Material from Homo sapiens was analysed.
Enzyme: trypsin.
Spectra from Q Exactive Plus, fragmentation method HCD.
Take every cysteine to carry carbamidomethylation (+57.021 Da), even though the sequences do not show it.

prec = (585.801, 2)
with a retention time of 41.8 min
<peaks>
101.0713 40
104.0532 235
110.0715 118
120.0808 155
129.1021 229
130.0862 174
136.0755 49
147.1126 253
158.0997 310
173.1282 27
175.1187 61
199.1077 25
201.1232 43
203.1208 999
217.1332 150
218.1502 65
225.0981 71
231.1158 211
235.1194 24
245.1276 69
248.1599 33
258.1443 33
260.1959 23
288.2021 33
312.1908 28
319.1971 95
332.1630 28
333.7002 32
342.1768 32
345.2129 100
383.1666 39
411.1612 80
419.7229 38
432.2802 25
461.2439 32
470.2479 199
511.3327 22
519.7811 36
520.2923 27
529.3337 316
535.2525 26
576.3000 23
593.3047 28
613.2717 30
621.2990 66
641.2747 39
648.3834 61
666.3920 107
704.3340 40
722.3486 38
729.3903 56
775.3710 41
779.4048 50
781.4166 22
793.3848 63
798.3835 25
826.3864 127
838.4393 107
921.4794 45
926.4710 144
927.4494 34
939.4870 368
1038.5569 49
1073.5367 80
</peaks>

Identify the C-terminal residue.
Lysine [K].

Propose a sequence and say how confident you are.
PFFYRDPTK
Estimated probability: 99%
Alternatives: none close

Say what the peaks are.
immonium F at 120.08 | y1-H2O at 129.10 | y1-NH3 at 130.09 | immonium Y at 136.08 | y1 at 147.11 | a2 at 217.13 | b2 at 245.13 | y2 at 248.16 | y3 at 345.21 | y6 at 779.40 | b6 at 826.39 | y7 at 926.47 | y8 at 1073.54